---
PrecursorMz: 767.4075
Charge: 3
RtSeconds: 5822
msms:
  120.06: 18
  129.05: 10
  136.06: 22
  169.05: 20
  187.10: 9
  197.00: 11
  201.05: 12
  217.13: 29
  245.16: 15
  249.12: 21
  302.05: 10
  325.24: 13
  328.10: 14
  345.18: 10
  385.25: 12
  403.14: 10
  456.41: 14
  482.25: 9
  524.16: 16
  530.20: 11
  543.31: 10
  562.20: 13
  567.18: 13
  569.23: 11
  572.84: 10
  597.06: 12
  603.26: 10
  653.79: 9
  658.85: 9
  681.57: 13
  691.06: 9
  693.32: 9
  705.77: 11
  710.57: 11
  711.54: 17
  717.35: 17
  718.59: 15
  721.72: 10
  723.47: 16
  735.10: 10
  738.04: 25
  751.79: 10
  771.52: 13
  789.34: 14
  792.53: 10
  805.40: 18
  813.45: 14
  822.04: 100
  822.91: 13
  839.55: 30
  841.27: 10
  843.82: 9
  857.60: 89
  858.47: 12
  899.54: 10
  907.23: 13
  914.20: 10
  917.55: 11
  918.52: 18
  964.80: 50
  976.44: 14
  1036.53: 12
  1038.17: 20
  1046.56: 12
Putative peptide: AGPFTLAPAISLDKLNEMGQAR
Probability: 0.99
PTMs: none
Mass error: +0.5 ppm
Source protein: tRNA pseudouridine synthase B (truB, A0ABU5LQN4)
Peak labels: 562.20: y5; 805.40: y7; 918.52: y8; 1046.56: y9; 681.57: y12^2; 738.04: y13^2; 822.04: y15^2; 857.60: y16^2; 914.20: y17^2; 964.80: y18^2; 1038.17: y19^2; 129.05: b2; 569.23: b6-18; 120.06: imm. F

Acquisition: Species in the dataset: Rhizobium sp. Leaf68 and Sphingomonas sp. Leaf257. The proteins were cleaved with trypsin. The instrument was Orbitrap Fusion, and the fragmentation method was HCD. Expect fragment mass errors of up to 0.5 m/z.